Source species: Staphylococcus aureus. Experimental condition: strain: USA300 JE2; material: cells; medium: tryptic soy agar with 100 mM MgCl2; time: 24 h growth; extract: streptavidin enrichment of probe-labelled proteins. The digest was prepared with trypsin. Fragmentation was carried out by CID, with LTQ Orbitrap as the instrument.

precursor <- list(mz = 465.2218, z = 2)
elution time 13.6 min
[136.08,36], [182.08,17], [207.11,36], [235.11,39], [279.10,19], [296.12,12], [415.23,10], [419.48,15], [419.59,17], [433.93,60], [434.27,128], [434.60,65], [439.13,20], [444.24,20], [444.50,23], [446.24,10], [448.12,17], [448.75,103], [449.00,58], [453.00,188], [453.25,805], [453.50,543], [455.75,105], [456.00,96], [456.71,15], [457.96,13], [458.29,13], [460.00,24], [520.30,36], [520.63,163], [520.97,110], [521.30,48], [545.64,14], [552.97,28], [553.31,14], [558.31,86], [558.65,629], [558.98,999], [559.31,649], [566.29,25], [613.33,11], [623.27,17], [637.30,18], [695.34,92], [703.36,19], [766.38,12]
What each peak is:
y5: 566.29
y6: 695.34
y7: 766.38
b2: 235.11
a2: 207.11
parent-NH3 2+: 456.71
immonium Y: 136.08
Proposed peptide: YAESQGFK
Confidence: probable, 90%
Mods: none; Monoisotopic mass: 928.4290 Da; Cleavages seen: 3 of 7; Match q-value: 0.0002; Order not shown by the fragments: S4-K8